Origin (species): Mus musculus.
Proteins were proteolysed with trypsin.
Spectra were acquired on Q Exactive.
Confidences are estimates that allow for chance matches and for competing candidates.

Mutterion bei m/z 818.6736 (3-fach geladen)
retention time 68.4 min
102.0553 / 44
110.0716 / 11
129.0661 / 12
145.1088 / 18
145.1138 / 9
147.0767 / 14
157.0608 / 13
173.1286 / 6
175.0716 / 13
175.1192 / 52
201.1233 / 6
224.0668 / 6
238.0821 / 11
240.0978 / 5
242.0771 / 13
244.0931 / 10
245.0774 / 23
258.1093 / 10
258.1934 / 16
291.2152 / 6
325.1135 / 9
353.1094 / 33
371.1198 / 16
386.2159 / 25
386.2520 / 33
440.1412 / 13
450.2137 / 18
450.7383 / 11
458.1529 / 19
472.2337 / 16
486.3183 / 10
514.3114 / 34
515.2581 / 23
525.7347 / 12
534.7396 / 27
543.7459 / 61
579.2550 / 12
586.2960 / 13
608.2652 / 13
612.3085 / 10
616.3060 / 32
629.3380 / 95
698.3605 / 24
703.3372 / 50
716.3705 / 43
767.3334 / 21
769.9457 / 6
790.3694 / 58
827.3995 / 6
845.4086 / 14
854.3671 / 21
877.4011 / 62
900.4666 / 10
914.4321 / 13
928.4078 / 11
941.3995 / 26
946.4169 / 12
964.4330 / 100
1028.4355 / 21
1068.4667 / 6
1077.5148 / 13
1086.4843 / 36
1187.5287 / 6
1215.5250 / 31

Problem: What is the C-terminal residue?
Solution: R (arginine).

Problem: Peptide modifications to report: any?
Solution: Yep: an iTRAQ 4-plex tag on the N-terminus, phosphorylation on S7 and oxidation on M19.

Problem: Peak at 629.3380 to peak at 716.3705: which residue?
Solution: The distance between the peaks is 87.0325, which fits the residue mass of serine (S), 87.0320.

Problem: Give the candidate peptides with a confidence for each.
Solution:
#1 [+144.1021]-IQQDSES[+79.9663]GDELSSSSTEQM[+15.9949]R, 99%

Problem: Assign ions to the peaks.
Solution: [(102.0553, "imm E"), (145.1088, "whole tag"), (175.1192, "y1"), (258.1934, "b1"), (386.2159, "y3-CH4SO"), (386.2520, "b2"), (450.2137, "y3"), (486.3183, "a3"), (514.3114, "b3"), (515.2581, "y4-CH4SO"), (579.2550, "y4"), (612.3085, "b4-NH3"), (616.3060, "y5-CH4SO"), (629.3380, "b4"), (698.3605, "b5-H2O"), (703.3372, "y6-CH4SO"), (716.3705, "b5"), (767.3334, "y6"), (790.3694, "y7-CH4SO"), (827.3995, "b6-H2O"), (845.4086, "b6"), (854.3671, "y7"), (877.4011, "y8-CH4SO"), (914.4321, "b7-H3PO4"), (941.3995, "y8"), (964.4330, "y9-CH4SO"), (1028.4355, "y9"), (1077.5148, "y10-CH4SO"), (1086.4843, "b9-H3PO4"), (1215.5250, "b10-H3PO4")]

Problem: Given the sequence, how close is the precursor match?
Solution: Calculated m/z 818.6747 implies an error of -1.4 ppm.

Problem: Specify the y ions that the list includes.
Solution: y1, y3, y4, y6, y7, y8 and y9.

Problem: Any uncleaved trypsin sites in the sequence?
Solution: None present.